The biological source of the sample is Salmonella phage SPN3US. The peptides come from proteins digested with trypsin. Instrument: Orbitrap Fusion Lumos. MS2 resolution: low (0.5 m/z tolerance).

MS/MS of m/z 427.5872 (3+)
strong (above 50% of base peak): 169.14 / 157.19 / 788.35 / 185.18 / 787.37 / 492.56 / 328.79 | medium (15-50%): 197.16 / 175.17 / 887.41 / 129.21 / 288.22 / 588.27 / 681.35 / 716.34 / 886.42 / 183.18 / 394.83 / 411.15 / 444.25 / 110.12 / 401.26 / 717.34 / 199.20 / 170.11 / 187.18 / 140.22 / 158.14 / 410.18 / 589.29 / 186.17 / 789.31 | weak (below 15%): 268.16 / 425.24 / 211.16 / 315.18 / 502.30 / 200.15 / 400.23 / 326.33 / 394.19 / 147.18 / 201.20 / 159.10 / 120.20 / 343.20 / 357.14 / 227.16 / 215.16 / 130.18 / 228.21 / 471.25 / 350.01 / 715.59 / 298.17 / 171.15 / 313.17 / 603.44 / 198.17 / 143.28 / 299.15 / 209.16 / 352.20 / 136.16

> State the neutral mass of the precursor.
Neutral mass = 3 × (m/z − 1.00728) = 1279.740 Da.

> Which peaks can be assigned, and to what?
175.17 y1 +R, 288.22 y2 +I, 425.24 y3 +H, 588.27 y4 +Y, 716.34 y5 +Q, 787.37 y6 +A, 394.19 y6²⁺, 886.42 y7 +V, 444.25 y7²⁺, 492.56 y8²⁺ +P, 328.79 y8³⁺, 185.18 b2 +AL, 298.17 b3 +L, 157.19 a2, 110.12 immonium H, 136.16 immonium Y

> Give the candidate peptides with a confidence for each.
ALLPVAQYHIR
Reliability: 99%

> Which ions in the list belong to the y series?
y1, y2, y3, y4, y5, y6, y7 and y8.

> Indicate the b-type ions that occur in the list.
b2 and b3.